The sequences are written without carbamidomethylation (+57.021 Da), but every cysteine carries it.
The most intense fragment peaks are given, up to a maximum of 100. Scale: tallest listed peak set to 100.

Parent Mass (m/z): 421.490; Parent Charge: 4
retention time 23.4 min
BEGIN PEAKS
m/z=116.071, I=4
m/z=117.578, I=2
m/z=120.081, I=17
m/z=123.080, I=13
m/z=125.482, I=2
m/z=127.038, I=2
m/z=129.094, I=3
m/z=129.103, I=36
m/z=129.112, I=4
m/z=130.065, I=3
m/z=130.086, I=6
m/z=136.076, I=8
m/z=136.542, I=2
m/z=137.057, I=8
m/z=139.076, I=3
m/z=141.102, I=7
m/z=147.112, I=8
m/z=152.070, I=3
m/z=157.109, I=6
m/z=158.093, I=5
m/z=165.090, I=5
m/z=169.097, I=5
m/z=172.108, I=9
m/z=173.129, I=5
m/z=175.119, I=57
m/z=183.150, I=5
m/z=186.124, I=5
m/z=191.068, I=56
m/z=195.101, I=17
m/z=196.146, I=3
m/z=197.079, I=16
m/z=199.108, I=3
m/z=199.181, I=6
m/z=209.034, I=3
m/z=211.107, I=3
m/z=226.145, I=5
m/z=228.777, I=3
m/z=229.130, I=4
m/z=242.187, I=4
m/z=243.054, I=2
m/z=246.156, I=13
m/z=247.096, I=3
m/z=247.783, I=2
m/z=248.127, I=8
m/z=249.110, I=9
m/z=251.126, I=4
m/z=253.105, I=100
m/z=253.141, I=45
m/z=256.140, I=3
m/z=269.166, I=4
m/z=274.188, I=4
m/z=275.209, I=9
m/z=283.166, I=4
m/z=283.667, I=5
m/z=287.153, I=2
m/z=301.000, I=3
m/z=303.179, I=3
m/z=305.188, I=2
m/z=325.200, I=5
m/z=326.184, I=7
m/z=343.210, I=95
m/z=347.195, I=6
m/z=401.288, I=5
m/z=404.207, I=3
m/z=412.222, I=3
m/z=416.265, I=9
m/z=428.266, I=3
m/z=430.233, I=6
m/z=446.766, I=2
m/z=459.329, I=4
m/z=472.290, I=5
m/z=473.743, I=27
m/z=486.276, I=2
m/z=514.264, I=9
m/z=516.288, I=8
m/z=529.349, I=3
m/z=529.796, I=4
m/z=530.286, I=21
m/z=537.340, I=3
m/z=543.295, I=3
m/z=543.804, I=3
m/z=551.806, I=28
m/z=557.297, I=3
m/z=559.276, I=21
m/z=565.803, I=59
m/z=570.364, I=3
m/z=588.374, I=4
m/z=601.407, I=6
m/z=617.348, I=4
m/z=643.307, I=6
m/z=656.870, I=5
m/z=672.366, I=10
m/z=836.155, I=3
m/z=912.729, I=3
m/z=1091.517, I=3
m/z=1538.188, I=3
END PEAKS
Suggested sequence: RELDEFRLAPLPAR (confidence 0.99)
Modified residues: none | Elemental formula: C75H123N23O21 | Calculated monoisotopic mass: 1681.9264 Da | Bond coverage: 8 of 13 | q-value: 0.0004 | Source protein: Uncharacterized protein (NITMOv2_2039, A0A0K2GBX7) | Species: Nitrospira moscoviensis
Peak annotations: F immonium at 120.081; a1+ at 129.112; y1-H2O+ at 157.109; y1-NH3+ at 158.093; y3++ at 172.108; y1+ at 175.119; y2-NH3+ at 229.130; y2+ at 246.156; y3-H2O+ at 325.200; y3-NH3+ at 326.184; y3+ at 343.210; b7++ at 473.743; b4+ at 514.264; b8++ at 530.286; b9++ at 565.803; b5+ at 643.307

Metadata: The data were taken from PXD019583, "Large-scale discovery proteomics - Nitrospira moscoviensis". The sample analysed here came from Nitrospira moscoviensis. The peptides result from digestion with trypsin. Tandem mass spectra were obtained on Q Exactive.